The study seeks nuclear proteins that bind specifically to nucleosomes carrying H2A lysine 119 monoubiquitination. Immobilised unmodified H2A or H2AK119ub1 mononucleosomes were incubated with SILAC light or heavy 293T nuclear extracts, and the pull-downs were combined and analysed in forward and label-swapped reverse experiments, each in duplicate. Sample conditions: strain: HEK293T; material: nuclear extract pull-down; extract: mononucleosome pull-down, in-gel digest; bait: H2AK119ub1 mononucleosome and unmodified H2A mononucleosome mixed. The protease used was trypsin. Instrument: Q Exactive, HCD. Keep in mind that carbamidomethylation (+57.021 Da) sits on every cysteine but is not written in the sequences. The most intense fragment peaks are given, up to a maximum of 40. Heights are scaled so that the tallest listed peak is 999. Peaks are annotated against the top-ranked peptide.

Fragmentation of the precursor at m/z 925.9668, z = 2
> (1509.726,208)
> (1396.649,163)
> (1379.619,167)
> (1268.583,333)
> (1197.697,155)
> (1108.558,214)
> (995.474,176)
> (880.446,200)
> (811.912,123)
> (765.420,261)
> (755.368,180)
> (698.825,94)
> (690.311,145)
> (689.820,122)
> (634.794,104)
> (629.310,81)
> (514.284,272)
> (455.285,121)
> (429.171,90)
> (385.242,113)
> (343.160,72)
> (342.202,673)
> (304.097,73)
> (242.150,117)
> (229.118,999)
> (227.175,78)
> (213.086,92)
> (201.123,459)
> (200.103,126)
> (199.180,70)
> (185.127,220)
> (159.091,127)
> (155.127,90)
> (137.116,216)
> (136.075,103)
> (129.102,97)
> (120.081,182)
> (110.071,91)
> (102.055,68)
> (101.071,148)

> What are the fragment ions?
229.12 b2, 342.20 b3, 201.12 a2, 1268.58 y10, 514.28 y4, 765.42 y6, 185.13 y1, 1108.56 y9, 1509.73 y12, 880.45 y7, 755.37 y12^2, 995.47 y8, 1379.62 y11-NH3, 1396.65 y11, 101.07 Q immonium, 690.31 y11-NH3^2, 811.91 y13^2, 689.82 y11-H2O^2, 455.29 b4, 242.15 internal-LQ, 385.24 y3, 634.79 y10^2, 698.83 y11^2, 629.31 y5, 227.18 internal-LI, 199.18 internal-LI-CO, 102.06 E immonium

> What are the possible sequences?
* DLILQCLDDK[Label:13C(6)15N(2)]DESIR[Label:13C(6)15N(4)] - 99%